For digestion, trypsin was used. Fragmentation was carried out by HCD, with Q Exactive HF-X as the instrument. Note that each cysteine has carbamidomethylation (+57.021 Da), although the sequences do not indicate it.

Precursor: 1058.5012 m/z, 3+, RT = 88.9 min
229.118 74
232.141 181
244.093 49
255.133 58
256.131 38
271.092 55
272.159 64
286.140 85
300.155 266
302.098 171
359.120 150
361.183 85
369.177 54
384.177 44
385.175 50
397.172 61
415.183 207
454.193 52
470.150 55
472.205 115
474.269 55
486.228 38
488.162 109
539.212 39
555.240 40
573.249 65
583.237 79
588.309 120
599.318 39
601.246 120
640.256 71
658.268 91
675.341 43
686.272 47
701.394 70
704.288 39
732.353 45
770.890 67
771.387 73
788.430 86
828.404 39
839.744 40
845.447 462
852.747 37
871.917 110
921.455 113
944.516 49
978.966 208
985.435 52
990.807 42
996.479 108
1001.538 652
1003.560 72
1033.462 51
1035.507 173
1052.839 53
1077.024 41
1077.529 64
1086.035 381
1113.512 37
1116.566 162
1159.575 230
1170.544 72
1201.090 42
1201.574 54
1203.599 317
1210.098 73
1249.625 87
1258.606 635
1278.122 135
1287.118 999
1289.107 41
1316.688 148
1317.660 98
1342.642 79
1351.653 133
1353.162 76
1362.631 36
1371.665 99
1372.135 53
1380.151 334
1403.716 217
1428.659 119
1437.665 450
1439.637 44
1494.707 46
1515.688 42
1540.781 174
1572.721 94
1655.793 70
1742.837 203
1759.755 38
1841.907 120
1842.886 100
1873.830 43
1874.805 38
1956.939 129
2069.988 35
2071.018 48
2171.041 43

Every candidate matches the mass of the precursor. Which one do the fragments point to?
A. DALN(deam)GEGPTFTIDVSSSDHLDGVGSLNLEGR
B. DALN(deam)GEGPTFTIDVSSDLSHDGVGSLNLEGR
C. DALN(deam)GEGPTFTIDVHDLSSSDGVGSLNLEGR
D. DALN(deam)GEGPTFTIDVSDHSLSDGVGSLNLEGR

Best fit: D
Matched b and y ions stand at 34 for A, 34 for B, 33 for C and 39 for D.

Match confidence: high
Matched peaks:
m/z 229.118: LN(deam) internal
m/z 232.141: y2
m/z 244.093: GEG internal
m/z 256.131: GPT internal
m/z 272.159: a3
m/z 286.140: LN(deam)G internal
m/z 300.155: b3
m/z 302.098: N(deam)GE internal
m/z 359.120: N(deam)GEG internal
m/z 361.183: y3
m/z 385.175: EGPT internal
m/z 397.172: b4-H2O
m/z 415.183: b4
m/z 454.193: b5-H2O
m/z 472.205: b5
m/z 474.269: y4
m/z 573.249: a6
m/z 583.237: b6-H2O
m/z 588.309: y5
m/z 601.246: b6
m/z 640.256: b7-H2O
m/z 658.268: b7
m/z 701.394: y6
m/z 770.890: y15^2
m/z 771.387: y15^2 iso1
m/z 788.430: y7
m/z 828.404: y16^2
m/z 845.447: y8
m/z 871.917: y17^2
m/z 921.455: y18^2
m/z 944.516: y9
m/z 978.966: y19^2
m/z 985.435: b10-H2O
m/z 996.479: y29^3
m/z 1001.538: y10
m/z 1035.507: y20^2
m/z 1052.839: p-NH3^3
m/z 1077.024: y21-H2O^2
m/z 1077.529: y21-NH3^2
m/z 1086.035: y21^2
m/z 1116.566: y11
m/z 1159.575: y22^2
m/z 1201.090: y23-H2O^2
m/z 1201.574: y23-NH3^2
m/z 1203.599: y12
m/z 1210.098: y23^2
m/z 1249.625: y24-H2O^2
m/z 1258.606: y24^2
m/z 1278.122: y25-H2O^2
m/z 1287.118: y25^2
m/z 1316.688: y13
m/z 1342.642: y26-H2O^2
m/z 1351.653: y26^2
m/z 1371.665: y27-NH3^2
m/z 1380.151: y27^2
m/z 1403.716: y14
m/z 1428.659: y28-H2O^2
m/z 1437.665: y28^2
m/z 1540.781: y15
m/z 1655.793: y16
m/z 1742.837: y17
m/z 1841.907: y18
m/z 1956.939: y19
m/z 2069.988: y20
m/z 2171.041: y21